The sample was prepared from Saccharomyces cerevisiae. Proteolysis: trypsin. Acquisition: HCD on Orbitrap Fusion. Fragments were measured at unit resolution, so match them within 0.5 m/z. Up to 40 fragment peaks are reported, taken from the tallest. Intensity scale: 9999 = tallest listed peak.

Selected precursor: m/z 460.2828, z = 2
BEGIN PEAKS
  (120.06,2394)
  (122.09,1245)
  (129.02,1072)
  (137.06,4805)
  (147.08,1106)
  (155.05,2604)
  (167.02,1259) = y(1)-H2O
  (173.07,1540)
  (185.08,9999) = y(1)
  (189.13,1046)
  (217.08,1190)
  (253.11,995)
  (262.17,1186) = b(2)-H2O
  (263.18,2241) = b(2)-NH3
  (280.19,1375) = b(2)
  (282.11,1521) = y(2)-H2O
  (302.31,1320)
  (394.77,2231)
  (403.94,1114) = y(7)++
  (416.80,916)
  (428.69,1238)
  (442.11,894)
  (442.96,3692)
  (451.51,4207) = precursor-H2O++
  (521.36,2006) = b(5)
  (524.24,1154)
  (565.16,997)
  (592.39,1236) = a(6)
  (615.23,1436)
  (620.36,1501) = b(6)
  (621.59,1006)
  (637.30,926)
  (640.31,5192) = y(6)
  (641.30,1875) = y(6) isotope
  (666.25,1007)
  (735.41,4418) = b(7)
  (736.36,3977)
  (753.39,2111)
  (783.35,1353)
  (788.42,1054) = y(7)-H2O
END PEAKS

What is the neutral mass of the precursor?
Evaluating 2 × (m/z − 1.00728) gives 918.551 Da.

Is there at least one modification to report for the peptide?
Yes, this peptide has a heavy SILAC label on R2 and a heavy SILAC label on R8.

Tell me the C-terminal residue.
That is arginine (R).

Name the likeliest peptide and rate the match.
{"LR[Label:13C(6)15N(4)]GALVDR[Label:13C(6)15N(4)]": "99%"}

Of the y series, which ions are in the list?
y1, y6 and y7.

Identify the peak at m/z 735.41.
The peak at m/z 735.41 is b(7): the first 7 residues (LRGALVD), charge 1+.